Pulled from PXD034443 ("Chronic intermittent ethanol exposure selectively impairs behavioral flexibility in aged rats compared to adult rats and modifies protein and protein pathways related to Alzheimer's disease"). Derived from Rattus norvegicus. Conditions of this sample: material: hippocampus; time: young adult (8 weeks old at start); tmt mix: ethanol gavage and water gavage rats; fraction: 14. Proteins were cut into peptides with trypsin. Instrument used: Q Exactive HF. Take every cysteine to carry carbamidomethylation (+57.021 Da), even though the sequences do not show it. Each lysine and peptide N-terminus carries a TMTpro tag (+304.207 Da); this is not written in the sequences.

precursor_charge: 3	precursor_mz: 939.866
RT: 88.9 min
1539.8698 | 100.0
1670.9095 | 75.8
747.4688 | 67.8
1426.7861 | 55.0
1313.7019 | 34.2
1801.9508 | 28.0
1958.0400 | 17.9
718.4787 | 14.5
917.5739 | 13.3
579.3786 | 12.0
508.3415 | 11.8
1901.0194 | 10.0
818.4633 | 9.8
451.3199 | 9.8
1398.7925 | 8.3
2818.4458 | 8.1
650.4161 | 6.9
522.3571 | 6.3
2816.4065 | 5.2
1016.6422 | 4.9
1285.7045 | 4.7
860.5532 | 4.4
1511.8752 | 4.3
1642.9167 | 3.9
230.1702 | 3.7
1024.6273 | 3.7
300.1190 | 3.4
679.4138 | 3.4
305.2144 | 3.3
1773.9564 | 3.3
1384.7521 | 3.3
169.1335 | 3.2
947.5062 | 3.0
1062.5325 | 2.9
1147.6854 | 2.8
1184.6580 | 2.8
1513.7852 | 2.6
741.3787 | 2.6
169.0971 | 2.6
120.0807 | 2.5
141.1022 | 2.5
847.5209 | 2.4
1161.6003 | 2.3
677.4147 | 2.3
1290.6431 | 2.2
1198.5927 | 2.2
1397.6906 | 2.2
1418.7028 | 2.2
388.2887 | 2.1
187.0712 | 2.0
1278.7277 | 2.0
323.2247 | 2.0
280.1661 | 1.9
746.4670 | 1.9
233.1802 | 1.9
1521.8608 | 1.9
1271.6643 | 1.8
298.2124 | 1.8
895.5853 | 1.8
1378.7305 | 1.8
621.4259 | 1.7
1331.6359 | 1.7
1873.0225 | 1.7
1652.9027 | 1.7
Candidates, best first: {"SKAECEILMMVGLPAAGK": "99%"}
Modified residues: only the fixed ones
Formula: C105[13C]21H216N24[15N]6O34S3
Backbone bonds with an ion: 15 of 17
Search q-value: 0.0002
From protein: Heterogeneous nuclear ribonucleoprotein U-like 1 (Hnrnpul1, D4A962)
Species: Rattus norvegicus
Order not fixed by the main ion series: S1-A3
Fragment annotation:
int(PA-CO): 141.1022
int(PA): 169.0971
intact tag: 305.2144
y1: 451.3199
y2: 508.3415
y3: 579.3786
y4: 650.4161
y5: 747.4688
y6: 860.5532
b3: 895.5853
y7: 917.5739
y8: 1016.6422
b4: 1024.6273
y9: 1147.6854
b5: 1184.6580
y10: 1278.7277
a6: 1285.7045
b6: 1313.7019
a7: 1398.7925
b7: 1426.7861
a8: 1511.8752
b8-H2O: 1521.8608
b8: 1539.8698
a9: 1642.9167
b9-H2O: 1652.9027
b9: 1670.9095
a10: 1773.9564
b10: 1801.9508
a11: 1873.0225
b11: 1901.0194
b12: 1958.0400